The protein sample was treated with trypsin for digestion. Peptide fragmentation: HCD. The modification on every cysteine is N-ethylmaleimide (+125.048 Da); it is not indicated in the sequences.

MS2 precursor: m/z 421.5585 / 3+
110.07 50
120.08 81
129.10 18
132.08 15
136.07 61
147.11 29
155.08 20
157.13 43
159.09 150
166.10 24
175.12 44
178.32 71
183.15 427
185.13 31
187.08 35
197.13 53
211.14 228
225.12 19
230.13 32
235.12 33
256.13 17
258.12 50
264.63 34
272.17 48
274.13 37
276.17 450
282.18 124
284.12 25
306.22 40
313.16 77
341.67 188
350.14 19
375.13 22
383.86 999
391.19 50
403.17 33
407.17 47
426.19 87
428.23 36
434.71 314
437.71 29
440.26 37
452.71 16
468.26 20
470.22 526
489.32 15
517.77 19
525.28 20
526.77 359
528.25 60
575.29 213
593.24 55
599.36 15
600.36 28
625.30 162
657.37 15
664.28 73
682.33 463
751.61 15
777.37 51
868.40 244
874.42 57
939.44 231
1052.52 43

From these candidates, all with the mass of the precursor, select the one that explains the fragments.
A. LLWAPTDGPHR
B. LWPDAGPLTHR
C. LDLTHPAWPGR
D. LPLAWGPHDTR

Result: D, LPLAWGPHDTR. Matched b and y ion counts: 4 for A, 2 for B, 2 for C and 17 for D.

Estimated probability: 0.99
Peak labels: y(1) = 175.12, y(2) = 276.17, y(3) = 391.19, y(4) = 528.25, y(4)++ = 264.63, y(5) = 625.30, y(5)++ = 313.16, y(6) = 682.33, y(6)++ = 341.67, y(7) = 868.40, y(7)++ = 434.71, y(8) = 939.44, y(8)++ = 470.22, y(9) = 1052.52, y(9)++ = 526.77, y(10)++ = 575.29, y(10)+++ = 383.86, b(2) = 211.14, y(7)-NH3++ = 426.19, y(9)-H2O++ = 517.77, b(3)-H2O = 306.22, a(2) = 183.15, int(GP) = 155.08, int(LA-CO) = 157.13, int(LA) = 185.13, int(AW-CO) = 230.13, int(PH) = 235.12, int(AW) = 258.12, int(PLA) = 282.18, int(GPHD) = 407.17, int(LAWG) = 428.23, int(PLAW) = 468.26, int(PLAWG) = 525.28, immonium H = 110.07, immonium W = 159.09